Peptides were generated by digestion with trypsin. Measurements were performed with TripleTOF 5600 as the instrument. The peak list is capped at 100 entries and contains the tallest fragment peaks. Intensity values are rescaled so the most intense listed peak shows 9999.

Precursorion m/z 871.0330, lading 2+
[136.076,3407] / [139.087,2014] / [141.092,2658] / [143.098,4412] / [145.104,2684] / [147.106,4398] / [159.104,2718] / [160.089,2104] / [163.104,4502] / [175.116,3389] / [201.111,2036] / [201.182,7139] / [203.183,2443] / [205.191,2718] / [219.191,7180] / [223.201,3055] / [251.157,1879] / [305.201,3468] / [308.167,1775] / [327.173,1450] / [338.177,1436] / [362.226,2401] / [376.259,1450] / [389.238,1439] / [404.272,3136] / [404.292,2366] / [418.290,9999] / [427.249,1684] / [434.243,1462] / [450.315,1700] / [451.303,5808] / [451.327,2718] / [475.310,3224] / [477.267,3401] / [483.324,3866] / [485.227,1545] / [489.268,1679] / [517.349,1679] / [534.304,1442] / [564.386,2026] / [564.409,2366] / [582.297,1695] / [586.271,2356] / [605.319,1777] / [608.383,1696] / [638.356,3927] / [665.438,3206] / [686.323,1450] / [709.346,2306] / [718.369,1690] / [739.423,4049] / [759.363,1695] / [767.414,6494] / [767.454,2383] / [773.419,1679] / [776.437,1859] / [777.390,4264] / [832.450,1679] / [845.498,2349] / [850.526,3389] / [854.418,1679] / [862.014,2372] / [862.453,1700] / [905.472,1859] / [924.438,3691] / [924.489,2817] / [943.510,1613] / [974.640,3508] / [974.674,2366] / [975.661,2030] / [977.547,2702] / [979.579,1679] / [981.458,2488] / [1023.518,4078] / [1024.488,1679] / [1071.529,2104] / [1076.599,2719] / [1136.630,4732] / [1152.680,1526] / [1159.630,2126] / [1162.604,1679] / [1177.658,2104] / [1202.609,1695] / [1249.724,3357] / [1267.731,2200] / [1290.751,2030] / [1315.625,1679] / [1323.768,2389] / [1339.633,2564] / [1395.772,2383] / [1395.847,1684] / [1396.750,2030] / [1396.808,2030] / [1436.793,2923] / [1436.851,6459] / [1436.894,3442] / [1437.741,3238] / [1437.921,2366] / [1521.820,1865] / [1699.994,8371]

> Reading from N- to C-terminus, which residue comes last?
Lysine (K)

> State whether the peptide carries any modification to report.
Yes, this peptide has an iTRAQ 8-plex tag on the N-terminus and an iTRAQ 8-plex tag on K10.

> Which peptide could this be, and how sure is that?
(+304.21)-LGYEPIVTLK(+304.21) (confidence 0.99)

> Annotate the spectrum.
immonium Y 136.076
b1 418.290
b2 475.310
y3 665.438
a4 739.423
b4 767.414
prec-H2O 2+ 862.014
y6 974.640
b6 977.547
b8 1177.658
y8-NH3 1249.724
b9 1290.751
y9 1323.768

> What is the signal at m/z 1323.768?
m/z 1323.768 is y9: the last 9 residues (GYEPIVTLK), charge 1+.

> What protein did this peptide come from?
Reticulon-like protein (Ahy_B10g104684, A0A444X668), residues 335 to 344 (not unique: other genes encoding it, 1).

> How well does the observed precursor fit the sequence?
The theoretical value, m/z 871.0396, yields a relative error of -7.6 ppm.